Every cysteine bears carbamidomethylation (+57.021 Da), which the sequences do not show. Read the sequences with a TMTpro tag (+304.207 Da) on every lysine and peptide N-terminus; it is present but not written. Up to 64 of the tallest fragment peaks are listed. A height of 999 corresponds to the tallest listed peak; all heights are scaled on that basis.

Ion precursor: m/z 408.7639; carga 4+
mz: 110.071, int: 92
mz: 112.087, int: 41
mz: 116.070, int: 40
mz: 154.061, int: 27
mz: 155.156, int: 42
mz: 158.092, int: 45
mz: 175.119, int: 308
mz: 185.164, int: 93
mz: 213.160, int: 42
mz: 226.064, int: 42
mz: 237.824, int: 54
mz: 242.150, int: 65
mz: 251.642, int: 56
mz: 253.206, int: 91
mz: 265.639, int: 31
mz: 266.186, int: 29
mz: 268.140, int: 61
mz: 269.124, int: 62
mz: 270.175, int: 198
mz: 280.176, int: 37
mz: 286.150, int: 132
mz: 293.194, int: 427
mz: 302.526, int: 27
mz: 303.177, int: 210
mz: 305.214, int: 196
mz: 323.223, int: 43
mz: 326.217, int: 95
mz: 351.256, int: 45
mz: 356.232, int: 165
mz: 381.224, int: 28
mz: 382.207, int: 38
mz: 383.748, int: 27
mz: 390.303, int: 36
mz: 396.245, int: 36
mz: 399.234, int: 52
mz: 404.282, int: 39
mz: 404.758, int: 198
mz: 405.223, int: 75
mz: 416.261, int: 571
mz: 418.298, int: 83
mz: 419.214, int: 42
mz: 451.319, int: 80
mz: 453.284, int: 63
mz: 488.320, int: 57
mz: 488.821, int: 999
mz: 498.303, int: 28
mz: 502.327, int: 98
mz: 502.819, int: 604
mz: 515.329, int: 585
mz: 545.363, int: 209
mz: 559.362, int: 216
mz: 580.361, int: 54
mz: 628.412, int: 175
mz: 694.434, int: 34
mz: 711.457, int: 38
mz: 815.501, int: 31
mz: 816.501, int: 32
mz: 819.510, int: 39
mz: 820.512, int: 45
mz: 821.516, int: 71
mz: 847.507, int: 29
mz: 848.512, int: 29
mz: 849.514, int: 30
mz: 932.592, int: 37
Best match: LHRPPVIVLQR
Confidence: firm, 99%
Theoretical neutral mass: 1631.0320 Da | Matched intensity: 58% | Protein's organism: Homo sapiens | Measured neutral mass: 1631.026 Da | Residues the ladder does not order: H2-R3
Ions assigned:
mz: 110.071, int: 92 [imm. H]
mz: 112.087, int: 41 [imm. R-NH3]
mz: 116.070, int: 40 [n/a]
mz: 154.061, int: 27 [n/a]
mz: 155.156, int: 42 [n/a]
mz: 158.092, int: 45 [y1-NH3]
mz: 175.119, int: 308 [y1]
mz: 185.164, int: 93 [int VI-CO]
mz: 213.160, int: 42 [int VI]
mz: 226.064, int: 42 [n/a]
mz: 237.824, int: 54 [b3 3+]
mz: 242.150, int: 65 [int LQ]
mz: 251.642, int: 56 [n/a]
mz: 253.206, int: 91 [n/a]
mz: 265.639, int: 31 [n/a]
mz: 266.186, int: 29 [n/a]
mz: 268.140, int: 61 [n/a]
mz: 269.124, int: 62 [n/a]
mz: 270.175, int: 198 [b4 3+]
mz: 280.176, int: 37 [n/a]
mz: 286.150, int: 132 [y2-NH3]
mz: 293.194, int: 427 [n/a]
mz: 302.526, int: 27 [b5 3+]
mz: 303.177, int: 210 [y2]
mz: 305.214, int: 196 [tag ion]
mz: 323.223, int: 43 [n/a]
mz: 326.217, int: 95 [n/a]
mz: 351.256, int: 45 [n/a]
mz: 356.232, int: 165 [b3 2+]
mz: 381.224, int: 28 [n/a]
mz: 382.207, int: 38 [n/a]
mz: 383.748, int: 27 [n/a]
mz: 390.303, int: 36 [a1]
mz: 396.245, int: 36 [b4-NH3 2+]
mz: 399.234, int: 52 [y3-NH3]
mz: 404.282, int: 39 [n/a]
mz: 404.758, int: 198 [b4 2+]
mz: 405.223, int: 75 [n/a]
mz: 416.261, int: 571 [y3]
mz: 418.298, int: 83 [b1]
mz: 419.214, int: 42 [n/a]
mz: 451.319, int: 80 [n/a]
mz: 453.284, int: 63 [b5 2+]
mz: 488.320, int: 57 [n/a]
mz: 488.821, int: 999 [n/a]
mz: 498.303, int: 28 [y4-NH3]
mz: 502.327, int: 98 [n/a]
mz: 502.819, int: 604 [b6 2+]
mz: 515.329, int: 585 [y4]
mz: 545.363, int: 209 [n/a]
mz: 559.362, int: 216 [b7 2+]
mz: 580.361, int: 54 [n/a]
mz: 628.412, int: 175 [y5]
mz: 694.434, int: 34 [b3-NH3]
mz: 711.457, int: 38 [b3]
mz: 815.501, int: 31 [n/a]
mz: 816.501, int: 32 [n/a]
mz: 819.510, int: 39 [n/a]
mz: 820.512, int: 45 [n/a]
mz: 821.516, int: 71 [n/a]
mz: 847.507, int: 29 [n/a]
mz: 848.512, int: 29 [n/a]
mz: 849.514, int: 30 [n/a]
mz: 932.592, int: 37 [n/a]

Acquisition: Source organism: Homo sapiens. Enzyme: trypsin. Which instrument and fragmentation? Orbitrap Exploris 480 and HCD.